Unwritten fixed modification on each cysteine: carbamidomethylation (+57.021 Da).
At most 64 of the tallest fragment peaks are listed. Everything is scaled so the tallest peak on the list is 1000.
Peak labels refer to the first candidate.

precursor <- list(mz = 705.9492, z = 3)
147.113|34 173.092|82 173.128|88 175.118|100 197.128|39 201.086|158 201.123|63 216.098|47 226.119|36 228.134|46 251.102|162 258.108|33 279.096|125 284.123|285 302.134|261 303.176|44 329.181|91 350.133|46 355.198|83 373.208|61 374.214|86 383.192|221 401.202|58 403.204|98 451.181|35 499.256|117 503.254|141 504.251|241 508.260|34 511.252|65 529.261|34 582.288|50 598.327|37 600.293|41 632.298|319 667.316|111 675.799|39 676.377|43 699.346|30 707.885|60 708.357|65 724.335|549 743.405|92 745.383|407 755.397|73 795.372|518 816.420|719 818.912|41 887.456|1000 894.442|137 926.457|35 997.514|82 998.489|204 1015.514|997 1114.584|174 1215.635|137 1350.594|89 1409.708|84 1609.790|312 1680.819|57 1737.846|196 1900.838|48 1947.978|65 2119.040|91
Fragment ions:
  175.118 y1
  228.134 int VAG
  251.102 a2
  279.096 b2
  350.133 b3
  403.204 y4
  451.181 b4
  504.251 y5
  667.316 y6
  724.335 y7
  795.372 y8
  894.442 y9
Candidates:
#1 DYATGFCCSCVAGYTGNGR - 0.99
Modifications: only the fixed ones
Elemental formula: C86H126N26O31S3
Precursor mass error: +0.6 ppm
Explained intensity: 22%
Bonds covered: 10 of 18
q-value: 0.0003
Organism: Homo sapiens
Stretches of unproven order: D1-Y2, G5-C10, G16-G18

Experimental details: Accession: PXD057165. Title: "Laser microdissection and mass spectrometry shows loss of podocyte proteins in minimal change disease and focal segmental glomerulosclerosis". Sample source (organism): Homo sapiens. The sample: material: kidney glomeruli (laser-microdissected, FFPE biopsy); clinical group: membranous nephropathy. Proteolysis was carried out with trypsin. The mass spectrometer was Q Exactive.